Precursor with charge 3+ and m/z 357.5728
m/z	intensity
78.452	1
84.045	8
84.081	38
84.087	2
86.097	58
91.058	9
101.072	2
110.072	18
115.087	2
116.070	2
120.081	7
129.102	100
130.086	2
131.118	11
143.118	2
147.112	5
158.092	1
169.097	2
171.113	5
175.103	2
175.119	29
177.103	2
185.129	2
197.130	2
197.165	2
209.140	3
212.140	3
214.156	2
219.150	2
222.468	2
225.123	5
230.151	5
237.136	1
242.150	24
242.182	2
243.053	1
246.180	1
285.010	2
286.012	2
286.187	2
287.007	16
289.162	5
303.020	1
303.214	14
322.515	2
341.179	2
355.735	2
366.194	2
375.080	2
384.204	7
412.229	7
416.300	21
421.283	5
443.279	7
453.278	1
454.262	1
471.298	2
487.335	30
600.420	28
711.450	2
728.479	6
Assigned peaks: {"y1 +R": 175.119, "y2 +K": 303.214, "y3 +L": 416.300, "y4 +A": 487.335, "y5 +L": 600.420, "y6 +Q": 728.479, "y7++ +L": 421.283, "b2 +TK": 230.151, "b4 +LQ": 471.298, "y1-NH3": 158.092, "y2-NH3": 286.187, "y6-NH3": 711.450, "b2-H2O": 212.140, "b4-H2O": 453.278, "b4-NH3": 454.262, "imm Q-NH3": 84.045, "imm K-NH3": 84.081, "imm L/I": 86.097, "imm Q": 101.072}
Hits:
* TKLQLALKR, confident
Modifications: none
Molecular formula: C48H91N15O12
Calculated monoisotopic mass: 1069.6972 Da
Error: -0.6 ppm
Backbone bonds with an ion: 7 of 8
From protein: 60S ribosomal protein L44 (BJF96_g7052, A0A2J8FA99)
Protein's organism: Verticillium dahliae
Precursor neutral mass: 1069.697 Da
Order not fixed by the main ion series: T1-K2

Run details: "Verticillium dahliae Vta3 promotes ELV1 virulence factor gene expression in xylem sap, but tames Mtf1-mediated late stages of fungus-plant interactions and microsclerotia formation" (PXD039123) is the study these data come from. Organism(s): Verticillium dahliae JR2. Conditions of this sample: strain: JR2; material: mycelium; medium: potato dextrose medium; time: 5 days growth; extract: GFP-Trap pull-down eluate. Digestion was done with trypsin. Instrument for these spectra: Q Exactive HF. Charge deconvolution was applied to those fragments whose charge was readable.